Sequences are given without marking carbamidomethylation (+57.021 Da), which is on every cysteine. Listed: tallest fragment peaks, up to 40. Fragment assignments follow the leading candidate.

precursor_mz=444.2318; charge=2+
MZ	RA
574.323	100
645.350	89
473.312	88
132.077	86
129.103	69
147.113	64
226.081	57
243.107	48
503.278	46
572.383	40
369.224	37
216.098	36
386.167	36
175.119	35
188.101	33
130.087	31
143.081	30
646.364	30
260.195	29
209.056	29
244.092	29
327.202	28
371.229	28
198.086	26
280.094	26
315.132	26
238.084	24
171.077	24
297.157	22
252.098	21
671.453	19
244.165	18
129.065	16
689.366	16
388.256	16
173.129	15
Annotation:
m/z 147.113: y(1)
m/z 260.195: y(2)
m/z 388.256: y(3)
m/z 503.278: y(4)
m/z 574.323: y(5)
m/z 645.350: y(6)
m/z 243.107: b(2)
m/z 129.103: y(1)-H2O
m/z 130.087: y(1)-NH3
m/z 371.229: y(3)-NH3
m/z 226.081: b(2)-NH3
m/z 386.167: internal QAAD
Best match: NQAADQIK [99%]
Calculated monoisotopic mass: 886.4508 Da
Matched intensity: 45%
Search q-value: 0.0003
Organism: Rattus norvegicus
Precursor neutral mass: 886.449 Da
Stretches of unproven order: N1-Q2

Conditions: Sample: Rattus norvegicus. The study asks how sympathetic neurons affect cardiomyocyte network dynamics and conduction, using neonatal rat cardiomyocyte monocultures and sympathetic stellate neuron–cardiomyocyte co-cultures. Label-free proteomics compared co-cultures with myocyte monocultures. Only the co-culture runs are in this set. Experimental condition: material: neonatal cardiomyocyte and sympathetic neuron co-culture cells; treatment: co-culture with sympathetic stellate neurons. Protein cleavage by trypsin. Measured on Q Exactive.